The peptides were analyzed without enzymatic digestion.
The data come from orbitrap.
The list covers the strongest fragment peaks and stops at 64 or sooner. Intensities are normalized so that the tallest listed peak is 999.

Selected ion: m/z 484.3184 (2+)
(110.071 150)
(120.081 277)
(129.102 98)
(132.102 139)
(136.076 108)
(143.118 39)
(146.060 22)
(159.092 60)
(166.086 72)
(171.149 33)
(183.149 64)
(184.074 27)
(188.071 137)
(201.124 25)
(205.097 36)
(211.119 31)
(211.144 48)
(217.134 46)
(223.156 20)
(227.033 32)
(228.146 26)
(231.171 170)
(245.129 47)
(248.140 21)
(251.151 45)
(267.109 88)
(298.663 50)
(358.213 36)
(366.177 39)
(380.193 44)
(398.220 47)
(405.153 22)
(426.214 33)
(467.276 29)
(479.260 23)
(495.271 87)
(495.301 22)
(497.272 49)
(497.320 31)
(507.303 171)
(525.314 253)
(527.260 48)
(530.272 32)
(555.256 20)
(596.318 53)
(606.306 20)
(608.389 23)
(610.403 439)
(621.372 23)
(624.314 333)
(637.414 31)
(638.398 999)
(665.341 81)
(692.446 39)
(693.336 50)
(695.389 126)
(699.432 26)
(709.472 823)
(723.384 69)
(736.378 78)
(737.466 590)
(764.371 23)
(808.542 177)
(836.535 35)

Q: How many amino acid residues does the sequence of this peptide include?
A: 9 residues.

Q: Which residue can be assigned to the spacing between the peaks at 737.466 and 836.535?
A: Here the gap is 99.069, a match for valine (V) with its residue mass of 99.068.

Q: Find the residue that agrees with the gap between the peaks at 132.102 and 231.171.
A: The gap comes to 99.069. The residue that fits is valine (V), residue mass 99.068.

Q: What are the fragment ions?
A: b6 = 638.40 | a7 = 709.47 | b7 = 737.47 | a6 = 610.40 | b5 = 525.31 | a8 = 808.54 | b5-H2O = 507.30 | y2 = 231.17 | y1 = 132.10 | b8 = 836.54 | b2-NH3 = 211.12 | a5 = 497.32 | b2 = 228.15 | b6-NH3 = 621.37

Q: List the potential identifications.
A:
  RAPLSLVVL [almost certain]

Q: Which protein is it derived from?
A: Sesquipedalian-2 (PHETA2, Q6ICB4), residues 61 to 69.